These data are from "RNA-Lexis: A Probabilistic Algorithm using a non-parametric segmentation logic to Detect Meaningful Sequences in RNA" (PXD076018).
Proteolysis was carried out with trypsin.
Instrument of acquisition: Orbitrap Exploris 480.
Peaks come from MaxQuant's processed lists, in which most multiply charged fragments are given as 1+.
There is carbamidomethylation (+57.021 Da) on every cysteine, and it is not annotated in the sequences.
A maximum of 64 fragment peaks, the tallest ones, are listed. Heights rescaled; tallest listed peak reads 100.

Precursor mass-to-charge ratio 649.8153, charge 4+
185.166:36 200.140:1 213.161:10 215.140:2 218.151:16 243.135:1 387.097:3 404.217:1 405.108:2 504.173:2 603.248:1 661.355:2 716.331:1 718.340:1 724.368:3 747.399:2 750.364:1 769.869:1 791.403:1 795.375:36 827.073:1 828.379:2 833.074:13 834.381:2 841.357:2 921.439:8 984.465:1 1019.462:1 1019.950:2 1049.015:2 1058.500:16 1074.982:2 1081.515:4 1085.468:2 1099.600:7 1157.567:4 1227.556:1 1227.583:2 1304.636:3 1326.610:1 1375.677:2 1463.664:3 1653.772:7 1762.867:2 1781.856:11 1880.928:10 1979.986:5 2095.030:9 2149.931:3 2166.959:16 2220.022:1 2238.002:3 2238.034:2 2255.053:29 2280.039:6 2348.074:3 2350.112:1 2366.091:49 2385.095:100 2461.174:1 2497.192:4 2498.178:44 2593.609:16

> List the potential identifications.
VIECDVVKDYAFVHMEKEADAK
Confidence: 99%

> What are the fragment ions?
{"a2": 185.17, "y2-18": 200.14, "b2": 213.16, "IE-28 internal": 215.14, "y2": 218.15, "IE internal": 243.14, "ECD-18 internal": 387.10, "y4": 404.22, "ECD internal": 405.11, "y6": 661.36, "b6": 716.33, "y20^3+": 795.38, "y21^3+": 833.07, "y8": 921.44, "y10": 1157.57, "y11": 1304.64, "y12": 1375.68, "y14": 1653.77, "y15": 1781.86, "y16": 1880.93, "y17": 1979.99, "y18": 2095.03, "y19-17": 2238.03, "y19": 2255.05, "y20-18": 2366.09, "y21": 2497.19}

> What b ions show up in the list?
b2 and b6.

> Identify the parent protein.
RNA-binding protein 14 (RBM14, Q96PK6), residues 105 to 126.

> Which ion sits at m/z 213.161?
The peak at m/z 213.161 belongs to b2, i.e. the first 2 residues (VI), charge 1+.

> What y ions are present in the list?
y2, y4, y6, y8, y10, y11, y12, y14, y15, y16, y17, y18, y19, y20 and y21.